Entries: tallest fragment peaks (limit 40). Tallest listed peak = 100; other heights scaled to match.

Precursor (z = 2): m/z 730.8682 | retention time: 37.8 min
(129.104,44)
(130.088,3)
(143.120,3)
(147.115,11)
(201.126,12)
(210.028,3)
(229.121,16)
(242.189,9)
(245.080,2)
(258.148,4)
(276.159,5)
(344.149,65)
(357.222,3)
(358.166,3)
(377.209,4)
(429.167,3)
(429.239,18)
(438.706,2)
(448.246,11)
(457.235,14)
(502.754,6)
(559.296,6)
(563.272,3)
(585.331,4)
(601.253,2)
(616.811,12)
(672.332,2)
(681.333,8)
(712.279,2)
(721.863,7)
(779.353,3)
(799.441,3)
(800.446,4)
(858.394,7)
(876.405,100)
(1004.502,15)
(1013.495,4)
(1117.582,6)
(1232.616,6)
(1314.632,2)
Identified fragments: 147.12 -> y1, 276.16 -> y2, 377.21 -> y3, 448.25 -> y4, 563.27 -> y5, 779.35 -> y7, 876.41 -> y8, 438.71 -> y8 2+, 1004.50 -> y9, 502.75 -> y9 2+, 1117.58 -> y10, 559.30 -> y10 2+, 1232.62 -> y11, 616.81 -> y11 2+, 681.33 -> y12 2+, 229.12 -> b2, 344.15 -> b3, 457.24 -> b4, 585.33 -> b5, 1013.50 -> b9, 1314.63 -> b12, 129.10 -> y1-H2O, 130.09 -> y1-NH3, 258.15 -> y2-H2O, 858.39 -> y8-H2O, 672.33 -> y12-H2O 2+, 201.13 -> a2, 429.24 -> a4, 721.86 -> p-H2O 2+, 242.19 -> internal LK, 245.08 -> internal ED, 358.17 -> internal EDL, 429.17 -> internal PSED, 601.25 -> internal PSEDAT
Best candidate: VEDLKPSEDATEK (very high)
Modifications: none; Elemental formula: C61H101N15O26; Calculated mass: 1459.7042 Da; Share of listed intensity explained: 96%; Bonds covered: 11 of 12; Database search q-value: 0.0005; Protein match: Preprotein translocase subunit YajC (yajC, A0AB35FX88); Protein positions: 95-107; Observed mass: 1459.722 Da; Specificity: one end was not made by the enzyme

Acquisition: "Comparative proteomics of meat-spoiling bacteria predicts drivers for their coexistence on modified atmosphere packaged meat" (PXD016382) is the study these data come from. Conditions of this sample: material: bacterial cells; medium: meat simulation medium; time: exponential growth phase. The proteins underwent trypsin digestion. Instrument: Q Exactive HF-X (fragmentation by HCD).